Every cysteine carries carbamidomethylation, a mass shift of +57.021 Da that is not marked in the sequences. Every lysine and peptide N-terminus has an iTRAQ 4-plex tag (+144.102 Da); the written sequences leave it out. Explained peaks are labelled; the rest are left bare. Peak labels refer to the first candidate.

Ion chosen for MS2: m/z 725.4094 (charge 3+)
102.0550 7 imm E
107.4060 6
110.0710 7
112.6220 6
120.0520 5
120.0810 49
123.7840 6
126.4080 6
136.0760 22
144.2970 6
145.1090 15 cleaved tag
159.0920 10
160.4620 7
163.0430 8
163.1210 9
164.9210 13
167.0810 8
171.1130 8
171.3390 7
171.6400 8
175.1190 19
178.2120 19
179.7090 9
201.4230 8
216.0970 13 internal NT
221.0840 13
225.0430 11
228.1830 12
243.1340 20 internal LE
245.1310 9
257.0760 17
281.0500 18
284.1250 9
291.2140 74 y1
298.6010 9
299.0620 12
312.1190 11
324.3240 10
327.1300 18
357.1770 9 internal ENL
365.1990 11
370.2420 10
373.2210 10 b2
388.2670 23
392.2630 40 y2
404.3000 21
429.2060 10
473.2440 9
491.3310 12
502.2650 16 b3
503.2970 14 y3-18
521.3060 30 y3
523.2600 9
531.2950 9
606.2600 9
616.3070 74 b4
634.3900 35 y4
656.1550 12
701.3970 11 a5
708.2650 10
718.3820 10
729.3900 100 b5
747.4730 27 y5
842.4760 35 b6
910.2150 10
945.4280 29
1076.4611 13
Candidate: EVENLILENTQLLETK
Match confidence: 99%
Modifications: only the fixed ones; Elemental formula: C90[13C]6H164N22[15N]2O32; Calculated mass: 2173.2085 Da; Error: -1.0 ppm; Explained intensity: 47%; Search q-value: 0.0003; Source protein: C-Jun-amino-terminal kinase-interacting protein 4 (Spag9, Q58A65); Observed mass: 2173.206 Da; Order not shown by the fragments: E1-V2, L7-Q11

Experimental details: Sample origin: Mus musculus. Recorded for this sample: material: sperm; itraq mix: Cmtm4 knockout and wild type. Digestion: trypsin. Acquisition instrument: Q Exactive.